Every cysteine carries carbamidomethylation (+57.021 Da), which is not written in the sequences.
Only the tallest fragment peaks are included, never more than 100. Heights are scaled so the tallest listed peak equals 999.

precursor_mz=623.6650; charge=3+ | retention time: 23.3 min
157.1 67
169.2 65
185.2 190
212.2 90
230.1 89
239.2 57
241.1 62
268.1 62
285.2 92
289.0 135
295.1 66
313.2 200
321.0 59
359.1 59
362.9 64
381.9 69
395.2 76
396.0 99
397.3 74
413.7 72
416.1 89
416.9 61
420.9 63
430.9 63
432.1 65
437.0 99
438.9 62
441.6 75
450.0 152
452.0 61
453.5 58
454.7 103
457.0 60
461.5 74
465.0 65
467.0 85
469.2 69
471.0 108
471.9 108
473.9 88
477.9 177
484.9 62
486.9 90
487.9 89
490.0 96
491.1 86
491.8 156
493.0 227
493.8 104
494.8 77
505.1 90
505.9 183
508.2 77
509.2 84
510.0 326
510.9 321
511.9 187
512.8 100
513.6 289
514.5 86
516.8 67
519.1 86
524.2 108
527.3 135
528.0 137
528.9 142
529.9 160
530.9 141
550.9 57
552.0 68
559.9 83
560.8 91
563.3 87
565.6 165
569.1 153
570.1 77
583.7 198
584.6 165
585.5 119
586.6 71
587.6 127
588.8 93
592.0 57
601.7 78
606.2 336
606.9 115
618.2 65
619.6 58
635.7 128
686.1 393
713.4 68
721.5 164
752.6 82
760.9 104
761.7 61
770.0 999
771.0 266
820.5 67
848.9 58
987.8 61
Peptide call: GATTPATGPQSSTKPKPSR
Conf.: very high
Modifications: none; Theoretical neutral mass: 1867.9752 Da; Mass error: -1.1 ppm; Bond coverage: 8 of 18; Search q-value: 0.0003; Precursor neutral mass: 1867.973 Da; Order not shown by the fragments: G1-T3, P9-S12, T13-K16, P17-R19
What each peak is: b3 at 230.1, b4-H2O at 313.2, y3 at 359.1, b12++ at 528.9, y11++ at 606.9, y12++ at 635.7, y13++ at 686.1, y14++ at 721.5, y15++ at 770.0, y16++ at 820.5

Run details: Sample: Arabidopsis thaliana. The sample: treatment: CLE45 peptide; material: seedlings; dose: 20 nM; time: 2 h treatment; extract: anti-GFP immunoprecipitate, MAKR5 gel band 60-100 kDa. Digestion: trypsin. What were the spectra measured on? Orbitrap Fusion. Low-resolution MS/MS; allow 0.5 m/z on fragment masses.